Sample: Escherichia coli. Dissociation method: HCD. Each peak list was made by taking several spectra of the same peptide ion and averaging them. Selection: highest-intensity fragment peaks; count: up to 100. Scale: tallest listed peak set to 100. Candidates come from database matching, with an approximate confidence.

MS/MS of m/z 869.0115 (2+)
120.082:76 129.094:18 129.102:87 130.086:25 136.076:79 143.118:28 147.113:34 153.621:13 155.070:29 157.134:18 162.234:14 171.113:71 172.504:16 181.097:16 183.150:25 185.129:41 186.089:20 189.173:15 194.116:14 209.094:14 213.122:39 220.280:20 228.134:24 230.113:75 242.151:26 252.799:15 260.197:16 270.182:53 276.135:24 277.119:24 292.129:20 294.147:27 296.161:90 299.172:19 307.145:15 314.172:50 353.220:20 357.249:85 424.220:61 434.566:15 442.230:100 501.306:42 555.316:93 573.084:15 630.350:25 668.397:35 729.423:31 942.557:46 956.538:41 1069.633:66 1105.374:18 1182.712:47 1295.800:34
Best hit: (fo)-AITQLILNLVEGSPIK, probability 95%
Calculated mass: 1736.0084 Da | Cleavages seen: 12 of 15 | Protein match: Bifunctional polymyxin resistance protein ArnA (arnA, P77398)
Peak annotations: 129.102 (y1-H2O), 130.086 (y1-NH3), 147.113 (y1), 185.129 (a2), 213.122 (b2), 228.134 (LN internal), 230.113 (TQ internal), 242.151 (QL internal), 260.197 (y2), 296.161 (b3-H2O), 314.172 (b3), 357.249 (y3), 424.220 (b4-H2O), 442.230 (b4), 501.306 (y5), 555.316 (b5), 630.350 (y6), 668.397 (b6), 729.423 (y7), 956.538 (y9), 1069.633 (y10), 1182.712 (y11), 1295.800 (y12)